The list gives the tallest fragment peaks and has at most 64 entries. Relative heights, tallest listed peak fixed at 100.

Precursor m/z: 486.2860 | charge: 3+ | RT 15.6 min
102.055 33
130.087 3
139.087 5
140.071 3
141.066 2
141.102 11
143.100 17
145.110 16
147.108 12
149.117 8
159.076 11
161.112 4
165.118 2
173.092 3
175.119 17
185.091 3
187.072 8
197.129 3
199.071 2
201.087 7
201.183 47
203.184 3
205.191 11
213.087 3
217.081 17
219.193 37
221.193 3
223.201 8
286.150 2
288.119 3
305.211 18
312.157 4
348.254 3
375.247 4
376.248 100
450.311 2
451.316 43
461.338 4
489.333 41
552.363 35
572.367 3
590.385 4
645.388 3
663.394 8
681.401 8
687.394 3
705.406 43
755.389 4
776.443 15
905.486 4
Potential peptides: {"(+304.21)-ALTDAETK(+304.21)": "99%"}
Modified residues: an iTRAQ 8-plex tag on the N-terminus and an iTRAQ 8-plex tag on K8
Error: -2.2 ppm
Explained intensity: 64%
Cleavages seen: 7 of 7
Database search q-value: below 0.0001
Measured neutral mass: 1455.836 Da
Stretches of unproven order: none
Labelled peaks: imm(E) (102.055), int(DA-CO) (159.076), int(AE-CO) (173.092), int(DA) (187.072), int(TD-H2O) (199.071), int(AE) (201.087), int(TD) (217.081), int(TDA) (288.119), cleaved tag (305.211), a1 (348.254), b1 (376.248), y1 (451.316), a2 (461.338), b2 (489.333), y2 (552.363), b3-H2O (572.367), b3 (590.385), y3-H2O (663.394), y3 (681.401), b4-H2O (687.394), b4 (705.406), b5 (776.443), b6 (905.486)

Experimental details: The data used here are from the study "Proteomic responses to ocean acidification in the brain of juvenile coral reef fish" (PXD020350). The sample is from Acanthochromis polyacanthus. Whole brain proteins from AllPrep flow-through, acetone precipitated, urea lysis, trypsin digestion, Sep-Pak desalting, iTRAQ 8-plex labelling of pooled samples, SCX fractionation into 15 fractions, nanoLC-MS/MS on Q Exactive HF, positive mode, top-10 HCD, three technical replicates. Sample details: material: whole brain; time: juvenile, 5 weeks old; extract: protein, tryptic peptides, SCX fractionated; mixed channels: control and elevated CO2 (short-term, long-term, inter-generational) for sensitive and tolerant parental phenotypes. The protein sample was treated with trypsin for digestion. Acquisition was done on Q Exactive HF.